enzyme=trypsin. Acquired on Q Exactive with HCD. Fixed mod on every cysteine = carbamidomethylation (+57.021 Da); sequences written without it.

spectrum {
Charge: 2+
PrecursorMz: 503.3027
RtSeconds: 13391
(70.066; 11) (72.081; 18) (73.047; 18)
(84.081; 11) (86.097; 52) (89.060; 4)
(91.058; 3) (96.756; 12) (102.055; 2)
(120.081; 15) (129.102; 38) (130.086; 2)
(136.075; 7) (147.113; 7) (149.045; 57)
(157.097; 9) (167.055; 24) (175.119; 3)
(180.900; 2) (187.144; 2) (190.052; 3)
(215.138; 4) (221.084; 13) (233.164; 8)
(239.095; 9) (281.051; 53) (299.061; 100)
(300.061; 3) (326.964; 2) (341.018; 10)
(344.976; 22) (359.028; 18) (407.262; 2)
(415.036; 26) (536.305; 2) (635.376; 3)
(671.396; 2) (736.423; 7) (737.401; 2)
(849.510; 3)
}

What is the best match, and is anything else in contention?
GVLTVEFIK 99%

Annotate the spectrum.
86.097	L/I immonium
129.102	a2
72.081	V immonium
120.081	F immonium
84.081	K-NH3 immonium
157.097	b2
147.113	y1
736.423	y6
849.510	y7
635.376	y5
536.305	y4
130.086	y1-NH3
102.055	E immonium
407.262	y3